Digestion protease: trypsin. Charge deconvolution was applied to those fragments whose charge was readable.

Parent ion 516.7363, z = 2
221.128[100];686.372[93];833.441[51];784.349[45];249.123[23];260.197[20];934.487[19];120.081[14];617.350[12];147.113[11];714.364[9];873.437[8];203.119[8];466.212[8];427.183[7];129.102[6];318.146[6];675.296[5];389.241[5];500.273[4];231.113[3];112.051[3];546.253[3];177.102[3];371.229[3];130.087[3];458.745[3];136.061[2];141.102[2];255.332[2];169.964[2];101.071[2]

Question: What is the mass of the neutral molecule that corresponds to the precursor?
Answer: 1031.458 Da [(m/z − 1.00728) × 2].

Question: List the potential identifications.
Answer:
1) TFS(ph)VEEIK [99%]

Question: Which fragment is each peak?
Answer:
| m/z | ion |
|---|---|
| 147.113 | y1+ |
| 260.197 | y2+ |
| 389.241 | y3+ |
| 617.350 | y5+ |
| 784.349 | y6+ |
| 466.212 | y7++ |
| 249.123 | b2+ |
| 129.102 | y1-H2O+ |
| 130.087 | y1-NH3+ |
| 371.229 | y3-H2O+ |
| 500.273 | y4-H2O+ |
| 686.372 | y6-H3PO4+ |
| 833.441 | y7-H3PO4+ |
| 231.113 | b2-H2O+ |
| 318.146 | b3-H3PO4+ |
| 546.253 | b5-H3PO4+ |
| 675.296 | b6-H3PO4+ |
| 221.128 | a2+ |
| 120.081 | F immonium |

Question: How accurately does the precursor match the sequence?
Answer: Computed m/z 516.7361, giving +0.4 ppm error.